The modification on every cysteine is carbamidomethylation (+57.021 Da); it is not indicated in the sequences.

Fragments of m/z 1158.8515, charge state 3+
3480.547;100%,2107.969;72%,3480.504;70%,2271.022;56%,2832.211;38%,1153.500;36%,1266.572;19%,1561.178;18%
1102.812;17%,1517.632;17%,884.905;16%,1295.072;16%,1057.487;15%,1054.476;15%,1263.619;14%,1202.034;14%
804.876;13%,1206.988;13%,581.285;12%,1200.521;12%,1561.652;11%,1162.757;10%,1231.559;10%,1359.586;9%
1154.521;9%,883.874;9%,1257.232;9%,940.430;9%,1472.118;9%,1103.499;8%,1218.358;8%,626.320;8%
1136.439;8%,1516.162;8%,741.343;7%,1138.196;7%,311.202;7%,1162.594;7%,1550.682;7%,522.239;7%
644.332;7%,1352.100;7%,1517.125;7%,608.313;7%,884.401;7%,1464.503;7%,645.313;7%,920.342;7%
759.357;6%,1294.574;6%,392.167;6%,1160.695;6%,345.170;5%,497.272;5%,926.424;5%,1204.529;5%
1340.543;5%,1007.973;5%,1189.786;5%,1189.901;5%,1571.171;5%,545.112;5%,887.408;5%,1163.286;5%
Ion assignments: 940.430: y16(2+), 2107.969: y18 +PM, 1054.476: y18(2+), 2271.022: y19 +Y, 1200.521: y20(2+) +E, 1294.574: y22(2+) +GM, 1516.162: y26(2+), 644.332: b7, 759.357: b8 +D, 887.408: b9 +Q, 1204.529: b12 +GME, 645.313: y12-17(2+), 1472.118: y25-17(2+), 1550.682: y27-18(2+), 497.272: b6-18, 626.320: b7-18, 741.343: b8-18, 926.424: b10-18, 1561.652: b28-18(2+), 392.167: internal-YPM, 1295.072: y22(2+) iso1
Likeliest peptide: AVSVSAEDQGMEYPMICWNFGRPDENGVTSK (confidence 0.90)
PTMs: only the fixed ones; Formula: C148H224N40O51S3; Theoretical neutral mass: 3473.5326 Da; Intensity explained: 32%; Cleavages seen: 8 of 30; Taxon: Flavobacterium johnsoniae

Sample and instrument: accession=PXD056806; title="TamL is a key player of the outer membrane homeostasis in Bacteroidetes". organism=Flavobacterium johnsoniae. The protease used was trypsin. Instrument: timsTOF Pro.